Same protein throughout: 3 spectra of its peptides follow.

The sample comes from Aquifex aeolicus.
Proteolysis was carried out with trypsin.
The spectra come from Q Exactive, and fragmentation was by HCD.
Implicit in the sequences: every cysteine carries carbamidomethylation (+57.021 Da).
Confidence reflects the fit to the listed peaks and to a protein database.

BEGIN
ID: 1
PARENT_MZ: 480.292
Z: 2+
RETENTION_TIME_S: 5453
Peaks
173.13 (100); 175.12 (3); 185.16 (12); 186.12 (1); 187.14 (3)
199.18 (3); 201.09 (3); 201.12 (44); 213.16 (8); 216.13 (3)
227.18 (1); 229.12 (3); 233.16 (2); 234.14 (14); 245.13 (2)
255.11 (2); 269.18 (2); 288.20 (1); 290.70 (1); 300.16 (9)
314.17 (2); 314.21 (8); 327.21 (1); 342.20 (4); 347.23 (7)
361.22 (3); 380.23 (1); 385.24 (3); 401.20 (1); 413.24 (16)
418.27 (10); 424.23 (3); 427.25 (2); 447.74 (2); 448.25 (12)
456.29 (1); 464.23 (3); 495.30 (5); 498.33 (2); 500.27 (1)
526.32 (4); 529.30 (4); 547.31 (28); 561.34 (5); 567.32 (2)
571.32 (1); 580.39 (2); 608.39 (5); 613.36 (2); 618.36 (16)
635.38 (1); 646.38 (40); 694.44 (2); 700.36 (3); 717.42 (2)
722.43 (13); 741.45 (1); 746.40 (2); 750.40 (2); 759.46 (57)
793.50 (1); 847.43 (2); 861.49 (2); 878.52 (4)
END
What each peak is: 173.13 is a2; 759.46 is y7; 201.12 is b2; 646.38 is y6; 547.31 is y5; 413.24 is int(LVEA); 234.14 is y2; 185.16 is int(LV-CO); 418.27 is y4; 300.16 is int(VEA); 314.21 is b3; 213.16 is int(LV); 347.23 is y3; 342.20 is int(LVE); 529.30 is y5-H2O; 216.13 is y2-H2O; 199.18 is int(LL-CO); 229.12 is int(VE); 201.09 is int(EA); 314.17 is int(EAI); 613.36 is b6; 380.23 is y7++; 401.20 is int(EAIS); 227.18 is int(LL); 741.45 is y7-H2O
Assignment: SLLVEAISK
Certainty: 0.99
Other candidates: nothing close

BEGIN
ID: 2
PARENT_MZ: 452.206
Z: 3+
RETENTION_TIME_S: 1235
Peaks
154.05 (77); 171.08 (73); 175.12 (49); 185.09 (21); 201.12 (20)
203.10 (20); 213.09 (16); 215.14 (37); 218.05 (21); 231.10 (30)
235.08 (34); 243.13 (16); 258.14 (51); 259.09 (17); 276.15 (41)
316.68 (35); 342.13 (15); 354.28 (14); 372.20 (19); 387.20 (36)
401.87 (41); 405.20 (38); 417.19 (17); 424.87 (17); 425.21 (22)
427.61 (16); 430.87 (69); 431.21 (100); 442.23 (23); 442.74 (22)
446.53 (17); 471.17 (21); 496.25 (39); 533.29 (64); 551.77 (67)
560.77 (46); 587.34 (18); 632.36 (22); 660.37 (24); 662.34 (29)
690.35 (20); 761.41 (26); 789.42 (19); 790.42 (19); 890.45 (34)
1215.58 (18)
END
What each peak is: 431.21 is prec-CH4SO+++ M+1; 171.08 is b2-CH4SO; 430.87 is prec-CH4SO+++; 551.77 is y9-H2O++; 533.29 is y4; 258.14 is y2-H2O; 560.77 is y9++; 276.15 is y2; 496.25 is y8++; 405.20 is y3; 316.68 is y5++; 235.08 is b2; 890.45 is y7; 761.41 is y6; 632.36 is y5; 203.10 is y3++; 372.20 is y6-H2O++; 446.53 is prec-NH3+++
Assignment: SM[Oxidation]ETEEVKEEK
Certainty: 0.99
Other candidates: nothing close

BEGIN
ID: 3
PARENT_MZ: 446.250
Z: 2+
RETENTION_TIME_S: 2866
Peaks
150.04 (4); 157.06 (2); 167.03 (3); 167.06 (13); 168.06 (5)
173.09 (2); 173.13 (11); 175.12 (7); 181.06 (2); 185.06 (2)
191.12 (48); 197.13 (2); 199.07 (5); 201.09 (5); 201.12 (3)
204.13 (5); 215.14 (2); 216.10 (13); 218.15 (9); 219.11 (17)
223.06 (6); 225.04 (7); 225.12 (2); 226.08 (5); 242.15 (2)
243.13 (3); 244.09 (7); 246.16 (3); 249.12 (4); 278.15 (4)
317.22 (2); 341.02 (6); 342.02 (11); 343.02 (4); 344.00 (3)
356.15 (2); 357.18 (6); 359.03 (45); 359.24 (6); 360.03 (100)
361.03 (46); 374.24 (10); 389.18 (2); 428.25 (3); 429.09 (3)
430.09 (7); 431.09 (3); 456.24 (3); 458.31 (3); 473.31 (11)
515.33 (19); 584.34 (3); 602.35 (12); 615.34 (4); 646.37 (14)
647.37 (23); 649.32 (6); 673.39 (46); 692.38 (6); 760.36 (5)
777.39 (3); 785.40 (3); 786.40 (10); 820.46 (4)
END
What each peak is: 191.12 is a2; 673.39 is y7; 219.11 is b2; 602.35 is y6; 473.31 is y5; 374.24 is y4; 218.15 is y2; 357.18 is int(AEVG); 820.46 is y8; 584.34 is y6-H2O; 201.12 is y2-NH3; 317.22 is y3
Assignment: AFAEVGVAK
Certainty: 0.99
Other candidates: nothing close

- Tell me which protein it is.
  Uncharacterized protein aq_1873 (aq_1873, O67720).

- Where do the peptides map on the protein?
  SMETEEVKEEK (272-282), SLLVEAISK (340-348), AFAEVGVAK (380-388).

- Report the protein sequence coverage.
  A total of 29 of 407 residues (7%).